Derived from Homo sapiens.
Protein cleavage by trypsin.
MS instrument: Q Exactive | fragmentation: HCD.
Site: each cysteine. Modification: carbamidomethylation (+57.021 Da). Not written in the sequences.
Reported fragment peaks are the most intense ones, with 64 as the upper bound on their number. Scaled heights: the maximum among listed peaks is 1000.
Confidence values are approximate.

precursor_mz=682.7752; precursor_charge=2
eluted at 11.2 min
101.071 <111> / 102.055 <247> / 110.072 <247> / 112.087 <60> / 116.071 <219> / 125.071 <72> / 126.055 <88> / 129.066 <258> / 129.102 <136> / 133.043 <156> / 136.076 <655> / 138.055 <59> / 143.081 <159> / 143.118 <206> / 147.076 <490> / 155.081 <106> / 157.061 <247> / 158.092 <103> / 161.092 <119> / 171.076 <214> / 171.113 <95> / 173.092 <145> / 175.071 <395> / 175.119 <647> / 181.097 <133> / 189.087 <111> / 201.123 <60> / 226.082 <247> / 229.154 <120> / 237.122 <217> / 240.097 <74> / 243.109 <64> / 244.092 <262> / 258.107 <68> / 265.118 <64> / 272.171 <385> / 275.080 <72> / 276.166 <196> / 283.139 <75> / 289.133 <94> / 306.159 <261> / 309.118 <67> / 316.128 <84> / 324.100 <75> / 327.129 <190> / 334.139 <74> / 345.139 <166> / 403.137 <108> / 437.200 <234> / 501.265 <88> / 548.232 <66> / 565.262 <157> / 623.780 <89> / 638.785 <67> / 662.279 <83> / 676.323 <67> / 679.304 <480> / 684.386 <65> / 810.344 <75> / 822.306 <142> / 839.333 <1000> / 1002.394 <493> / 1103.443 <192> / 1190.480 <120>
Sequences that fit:
1. SSSTYCNQMMR (99%)
Chemical formula: C52H85N17O20S3
Calculated mass: 1363.5319 Da
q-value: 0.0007
Protein: Ribonuclease pancreatic (RNASE1, P07998)
Neutral mass: 1363.536 Da
Peptide ends: one end was not made by the enzyme
Interpreted peaks: 101.071 = imm Q, 112.087 = imm R-NH3, 133.043 = imm C(cam), 136.076 = imm Y, 147.076 = a2, 157.061 = b2-H2O, 158.092 = y1-NH3, 161.092 = internal ST-CO, 171.076 = internal ST-H2O, 175.071 = b2, 175.119 = y1, 189.087 = internal ST, 237.122 = internal TY-CO, 243.109 = internal NQ, 244.092 = b3-H2O, 265.118 = internal TY, 275.080 = internal CN, 289.133 = y2-NH3, 306.159 = y2, 324.100 = internal YC, 345.139 = b4-H2O, 403.137 = internal CNQ, 437.200 = y3, 548.232 = y4-NH3, 565.262 = y4, 662.279 = y5-NH3, 679.304 = y5, 822.306 = y6-NH3, 839.333 = y6, 1002.394 = y7, 1103.443 = y8, 1190.480 = y9